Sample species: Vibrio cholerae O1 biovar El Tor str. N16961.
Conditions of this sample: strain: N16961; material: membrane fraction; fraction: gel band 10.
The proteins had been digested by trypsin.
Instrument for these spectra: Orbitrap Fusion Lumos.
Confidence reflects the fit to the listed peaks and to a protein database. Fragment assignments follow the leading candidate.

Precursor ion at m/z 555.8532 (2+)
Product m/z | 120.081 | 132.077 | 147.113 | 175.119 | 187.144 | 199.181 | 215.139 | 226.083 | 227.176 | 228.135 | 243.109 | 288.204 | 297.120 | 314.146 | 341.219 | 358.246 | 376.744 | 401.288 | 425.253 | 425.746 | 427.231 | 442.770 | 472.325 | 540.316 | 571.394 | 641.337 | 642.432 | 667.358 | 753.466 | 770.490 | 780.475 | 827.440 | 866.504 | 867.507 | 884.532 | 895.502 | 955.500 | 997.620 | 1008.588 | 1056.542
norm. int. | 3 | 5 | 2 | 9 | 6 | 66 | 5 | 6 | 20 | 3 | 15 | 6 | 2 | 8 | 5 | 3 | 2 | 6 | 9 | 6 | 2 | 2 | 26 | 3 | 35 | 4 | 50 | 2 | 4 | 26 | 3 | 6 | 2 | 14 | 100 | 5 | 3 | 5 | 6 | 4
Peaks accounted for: y1 +R at 175.119, y2 +I at 288.204, y3 +I at 401.288, y4 +A at 472.325, y5 +V at 571.394, y6 +A at 642.432, y7 +Q at 770.490, y8 +N at 884.532, y8++ at 442.770, y9 +I at 997.620, b2 +LI at 227.176, b3 +N at 341.219, b5 +QA at 540.316, y7-NH3 at 753.466, y8-NH3 at 867.507, a2 at 199.181, int(IN) at 228.135, int(NQ) at 243.109, int(NQA) at 314.146, int(INQA) at 427.231
Leading candidate: LINQAVAIIR
How sure: 99%
Modifications: none; Formula: C50H91N15O13; Protein: YrdC-like domain-containing protein (VC_1178, Q9KSS8); Position in protein: 16-25; Neutral mass: 1109.692 Da; Order not shown by the fragments: none
Likely co-fragmented peptide: LITIVATQSVSELHR/3 at m/z 556.32, with y5 at 641.337, y7 at 827.440, y8 at 955.500, y9 at 1056.542